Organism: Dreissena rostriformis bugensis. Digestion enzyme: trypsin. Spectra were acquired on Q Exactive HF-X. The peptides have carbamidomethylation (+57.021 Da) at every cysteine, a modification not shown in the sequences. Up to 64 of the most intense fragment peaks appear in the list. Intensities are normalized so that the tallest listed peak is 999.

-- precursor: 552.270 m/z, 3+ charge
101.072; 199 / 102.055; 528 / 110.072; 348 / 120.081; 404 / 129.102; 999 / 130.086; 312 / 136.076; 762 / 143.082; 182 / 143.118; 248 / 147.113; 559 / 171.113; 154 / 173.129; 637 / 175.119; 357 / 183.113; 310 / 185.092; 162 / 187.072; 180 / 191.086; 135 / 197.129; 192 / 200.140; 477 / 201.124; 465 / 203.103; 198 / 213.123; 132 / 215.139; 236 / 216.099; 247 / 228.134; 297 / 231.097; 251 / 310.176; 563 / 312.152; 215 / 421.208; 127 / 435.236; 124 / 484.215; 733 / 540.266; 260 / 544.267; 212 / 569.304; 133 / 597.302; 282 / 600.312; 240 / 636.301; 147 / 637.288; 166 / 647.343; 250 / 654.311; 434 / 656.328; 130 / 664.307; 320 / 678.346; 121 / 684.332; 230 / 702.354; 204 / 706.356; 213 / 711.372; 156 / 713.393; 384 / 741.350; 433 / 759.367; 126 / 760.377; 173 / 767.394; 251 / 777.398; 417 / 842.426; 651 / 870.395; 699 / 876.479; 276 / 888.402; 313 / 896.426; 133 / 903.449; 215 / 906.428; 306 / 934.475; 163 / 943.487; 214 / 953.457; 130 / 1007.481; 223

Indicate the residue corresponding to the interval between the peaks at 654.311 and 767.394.
The match is leucine or isoleucine (L/I): gap 113.083, residue mass 113.084.

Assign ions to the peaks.
y1 +K at 147.113; y2 +Y at 310.176; y4 +TE at 540.266; y5 +N at 654.311; y6 +L at 767.394; y7 +E at 896.426; y8 +G at 953.457; b2 +ET at 231.097; b7 at 759.367; b8 +E at 888.402; y1-H2O at 129.102; y1-NH3 at 130.086; y3-H2O at 421.208; y5-H2O at 636.301; y5-NH3 at 637.288; b4-H2O at 484.215; b5-H2O at 597.302; b6-H2O at 684.332; b7-H2O at 741.350; b8-H2O at 870.395; b12-H2O++ at 664.307; a1 at 102.055; a2 at 203.103; internal LS-CO at 173.129; internal LS-H2O at 183.113; internal GE at 187.072; internal LN-CO at 200.140; internal LS at 201.124; internal NT at 216.099; internal LN at 228.134; immonium Y at 136.076

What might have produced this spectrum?
ETDRLSGELNTEYK (confidence 99%)

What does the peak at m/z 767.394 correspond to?
The signal at m/z 767.394 is annotated y6: the last 6 residues (LNTEYK), charge 1+.